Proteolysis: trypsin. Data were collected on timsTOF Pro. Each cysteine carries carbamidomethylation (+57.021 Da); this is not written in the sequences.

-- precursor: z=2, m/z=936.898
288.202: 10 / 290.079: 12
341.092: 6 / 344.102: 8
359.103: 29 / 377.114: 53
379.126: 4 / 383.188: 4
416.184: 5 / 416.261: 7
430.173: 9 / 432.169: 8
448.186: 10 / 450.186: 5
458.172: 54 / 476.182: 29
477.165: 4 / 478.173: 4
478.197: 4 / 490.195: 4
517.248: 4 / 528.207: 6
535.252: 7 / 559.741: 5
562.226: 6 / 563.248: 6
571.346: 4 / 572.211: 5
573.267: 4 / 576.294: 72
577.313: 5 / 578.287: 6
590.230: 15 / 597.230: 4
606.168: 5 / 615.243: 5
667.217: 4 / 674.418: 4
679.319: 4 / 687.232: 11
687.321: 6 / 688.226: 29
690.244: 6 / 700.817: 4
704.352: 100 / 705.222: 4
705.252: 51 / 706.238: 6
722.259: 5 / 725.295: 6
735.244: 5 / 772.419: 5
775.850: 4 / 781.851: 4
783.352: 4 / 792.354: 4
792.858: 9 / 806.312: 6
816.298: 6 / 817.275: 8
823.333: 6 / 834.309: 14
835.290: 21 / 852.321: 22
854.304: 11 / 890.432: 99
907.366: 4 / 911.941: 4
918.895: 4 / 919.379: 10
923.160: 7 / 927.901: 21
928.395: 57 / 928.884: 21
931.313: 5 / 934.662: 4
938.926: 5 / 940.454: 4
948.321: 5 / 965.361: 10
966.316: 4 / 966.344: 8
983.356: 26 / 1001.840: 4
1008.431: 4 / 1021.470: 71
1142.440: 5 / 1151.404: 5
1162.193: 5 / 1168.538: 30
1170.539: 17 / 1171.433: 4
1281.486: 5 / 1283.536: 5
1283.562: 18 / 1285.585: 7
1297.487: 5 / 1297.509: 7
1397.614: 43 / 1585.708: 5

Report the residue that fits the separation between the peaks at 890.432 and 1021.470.
That is a gap of 131.038, so it matches methionine (M) (residue mass 131.040).

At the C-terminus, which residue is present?
Residue: arginine (R).

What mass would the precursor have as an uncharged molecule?
Neutral mass: 1871.781 Da; formula: (m/z − 1.00728) × 2.

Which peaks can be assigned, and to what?
288.202 = y2, 290.079 = b2, 359.103 = b3-H2O, 377.114 = b3, 416.261 = y3, 448.186 = a4, 458.172 = b4-H2O, 476.182 = b4, 562.226 = a5, 572.211 = b5-H2O, 576.294 = y4, 590.230 = b5, 687.232 = b6-H2O, 687.321 = y5-NH3, 688.226 = b6-NH3, 704.352 = y5, 705.252 = b6, 783.352 = y12-H2O 2+, 792.354 = y12 2+, 834.309 = b7-H2O, 835.290 = b7-NH3, 852.321 = b7, 890.432 = y6, 927.901 = precursor-H2O 2+, 928.395 = precursor-NH3 2+, 965.361 = b8-H2O, 966.344 = b8-NH3, 983.356 = b8, 1021.470 = y7, 1168.538 = y8, 1283.562 = y9, 1297.487 = b10, 1397.614 = y10

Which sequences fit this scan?
CESVNDFMWQCQLR [near certain, 99%]

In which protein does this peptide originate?
Dynein beta chain, ciliary (EDS130_LOCUS5098, A0A813T3S5, Adineta ricciae), residues 1816 to 1829; it is shared, with other genes numbering 3.

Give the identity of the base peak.
The ion at m/z 704.352 is y5, corresponding to the last 5 residues (QCQLR), charge 1+.